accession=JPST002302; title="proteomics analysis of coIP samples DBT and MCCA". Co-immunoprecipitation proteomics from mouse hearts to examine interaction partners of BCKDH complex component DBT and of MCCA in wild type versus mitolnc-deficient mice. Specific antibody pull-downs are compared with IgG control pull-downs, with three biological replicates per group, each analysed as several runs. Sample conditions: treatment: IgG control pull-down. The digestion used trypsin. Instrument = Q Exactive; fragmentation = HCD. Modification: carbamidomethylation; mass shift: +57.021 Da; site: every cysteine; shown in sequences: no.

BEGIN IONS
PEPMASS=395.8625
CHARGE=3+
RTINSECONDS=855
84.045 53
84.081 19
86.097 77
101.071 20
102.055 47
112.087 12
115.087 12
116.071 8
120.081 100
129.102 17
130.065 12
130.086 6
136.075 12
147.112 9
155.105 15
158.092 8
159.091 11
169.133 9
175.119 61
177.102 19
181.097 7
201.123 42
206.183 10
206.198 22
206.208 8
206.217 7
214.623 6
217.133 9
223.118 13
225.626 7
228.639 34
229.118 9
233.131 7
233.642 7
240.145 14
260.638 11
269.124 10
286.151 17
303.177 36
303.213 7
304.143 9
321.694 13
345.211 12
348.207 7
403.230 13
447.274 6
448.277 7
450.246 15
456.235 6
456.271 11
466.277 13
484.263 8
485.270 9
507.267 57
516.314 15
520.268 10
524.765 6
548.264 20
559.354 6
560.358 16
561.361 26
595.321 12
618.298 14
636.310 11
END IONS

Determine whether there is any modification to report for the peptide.
The answer is yes: oxidation on M1.

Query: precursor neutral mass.
Result 1184.566 Da; calc: (m/z − 1.00728) × 3.

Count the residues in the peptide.
Residue count: 9.

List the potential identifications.
M(ox)LSGWEYKR
Reliability: 95%

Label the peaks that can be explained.
175.119 = y1 | 303.213 = y2 | 466.277 = y3 | 233.642 = y3++ | 595.321 = y4 | 158.092 = y1-NH3 | 233.131 = a2 | 84.045 = imm E-H2O | 84.081 = imm K-NH3 | 86.097 = imm L/I | 102.055 = imm E | 112.087 = imm R-NH3 | 136.075 = imm Y | 159.091 = imm W

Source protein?
Nebulette (Nebl, B7ZCI2), residues 298 to 306.

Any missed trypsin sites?
Missed cleavage count: 1; located after K8.

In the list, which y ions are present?
y1, y2, y3 and y4.

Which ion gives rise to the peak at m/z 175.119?
m/z 175.119 = y1; the last residue (R), charge 1+.